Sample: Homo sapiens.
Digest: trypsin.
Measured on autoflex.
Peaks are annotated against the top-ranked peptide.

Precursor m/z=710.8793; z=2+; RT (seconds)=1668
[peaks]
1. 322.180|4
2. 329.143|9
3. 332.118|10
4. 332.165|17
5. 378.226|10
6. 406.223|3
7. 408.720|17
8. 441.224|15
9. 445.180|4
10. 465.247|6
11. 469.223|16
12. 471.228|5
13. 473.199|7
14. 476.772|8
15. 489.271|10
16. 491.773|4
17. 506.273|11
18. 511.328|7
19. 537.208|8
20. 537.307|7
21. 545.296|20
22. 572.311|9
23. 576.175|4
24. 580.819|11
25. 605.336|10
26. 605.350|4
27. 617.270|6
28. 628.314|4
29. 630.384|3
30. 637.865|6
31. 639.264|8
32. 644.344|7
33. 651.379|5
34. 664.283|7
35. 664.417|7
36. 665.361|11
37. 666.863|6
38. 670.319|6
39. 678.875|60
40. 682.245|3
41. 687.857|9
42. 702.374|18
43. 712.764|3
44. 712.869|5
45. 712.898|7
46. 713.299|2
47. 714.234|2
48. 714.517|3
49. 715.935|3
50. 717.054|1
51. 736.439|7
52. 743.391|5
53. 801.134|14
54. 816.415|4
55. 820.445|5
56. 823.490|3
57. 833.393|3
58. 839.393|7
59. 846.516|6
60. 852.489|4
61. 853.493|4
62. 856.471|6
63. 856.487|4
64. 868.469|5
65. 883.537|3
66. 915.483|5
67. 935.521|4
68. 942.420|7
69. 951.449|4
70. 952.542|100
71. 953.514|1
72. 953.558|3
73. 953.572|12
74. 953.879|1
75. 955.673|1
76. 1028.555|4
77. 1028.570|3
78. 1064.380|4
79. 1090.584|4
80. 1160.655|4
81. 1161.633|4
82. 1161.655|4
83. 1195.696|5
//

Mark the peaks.
y4 (506.273), y5 +V (605.350), y8 +PLH (952.542), y8++ (476.772), y9++ +H (545.296), y10 +A (1160.655), y10++ (580.819), b3 +M[+15.9949]LA (332.165), b4 +H (469.223), b7 +PLH (816.415), b7++ (408.720), b8 +V (915.483), b9 +I (1028.570), y8-NH3 (935.521), y10-NH3++ (572.311), precursor-NH3++ (702.374), y10 isotope (1161.655)

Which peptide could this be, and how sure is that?
M[+15.9949]LAHPLHVISMR (prob. 99%)